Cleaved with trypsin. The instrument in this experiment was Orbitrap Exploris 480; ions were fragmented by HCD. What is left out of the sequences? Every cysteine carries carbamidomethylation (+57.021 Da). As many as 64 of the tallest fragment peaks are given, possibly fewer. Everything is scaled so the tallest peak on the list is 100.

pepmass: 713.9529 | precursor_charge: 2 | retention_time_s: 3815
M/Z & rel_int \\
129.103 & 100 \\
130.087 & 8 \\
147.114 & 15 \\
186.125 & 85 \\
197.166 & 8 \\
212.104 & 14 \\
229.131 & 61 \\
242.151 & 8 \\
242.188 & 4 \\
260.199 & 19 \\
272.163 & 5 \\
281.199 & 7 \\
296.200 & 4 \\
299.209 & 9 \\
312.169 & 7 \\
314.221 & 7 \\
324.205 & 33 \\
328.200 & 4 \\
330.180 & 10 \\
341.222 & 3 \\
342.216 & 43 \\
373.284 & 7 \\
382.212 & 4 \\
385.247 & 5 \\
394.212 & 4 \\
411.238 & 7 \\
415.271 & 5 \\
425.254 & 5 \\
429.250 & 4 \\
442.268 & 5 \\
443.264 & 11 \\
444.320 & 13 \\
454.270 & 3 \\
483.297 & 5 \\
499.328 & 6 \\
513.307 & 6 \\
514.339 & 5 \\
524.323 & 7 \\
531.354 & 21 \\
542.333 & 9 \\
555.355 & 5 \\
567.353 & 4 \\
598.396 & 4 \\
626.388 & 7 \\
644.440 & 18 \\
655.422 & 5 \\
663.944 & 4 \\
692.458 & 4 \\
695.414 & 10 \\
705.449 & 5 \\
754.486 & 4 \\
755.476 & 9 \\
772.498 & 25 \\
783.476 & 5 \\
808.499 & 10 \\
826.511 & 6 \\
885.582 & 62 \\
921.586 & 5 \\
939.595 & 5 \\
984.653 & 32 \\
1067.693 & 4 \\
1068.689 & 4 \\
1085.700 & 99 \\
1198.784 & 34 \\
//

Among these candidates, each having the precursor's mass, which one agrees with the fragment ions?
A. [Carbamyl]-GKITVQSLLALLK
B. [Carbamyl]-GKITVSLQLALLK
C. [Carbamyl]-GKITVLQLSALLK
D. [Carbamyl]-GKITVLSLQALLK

C, which is [Carbamyl]-GKITVLQLSALLK.

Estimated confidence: highly likely
Alternatives: GK[Carbamyl]ITVLQLSALLK [less likely]
Ions assigned (first sequence): 129.103 (y1-H2O), 130.087 (y1-NH3), 147.114 (y1), 212.104 (b2-NH3), 229.131 (b2), 242.151 (LQ internal), 242.188 (y2-H2O), 260.199 (y2), 272.163 (LSA internal), 314.221 (a3), 324.205 (b3-H2O), 341.222 (VLQ internal), 342.216 (b3), 373.284 (y3), 385.247 (LSAL internal), 415.271 (a4), 425.254 (b4-H2O), 442.268 (TVLQ internal), 443.264 (b4), 444.320 (y4), 483.297 (b9-H2O²⁺), 514.339 (a5), 524.323 (b5-H2O), 531.354 (y5), 542.333 (b5), 644.440 (y6), 655.422 (b6), 663.944 (y12²⁺), 705.449 (parent-NH3²⁺), 754.486 (y7-H2O), 755.476 (y7-NH3), 772.498 (y7), 783.476 (b7), 885.582 (y8), 984.653 (y9), 1067.693 (y10-H2O), 1068.689 (y10-H2O+i), 1085.700 (y10), 1198.784 (y11)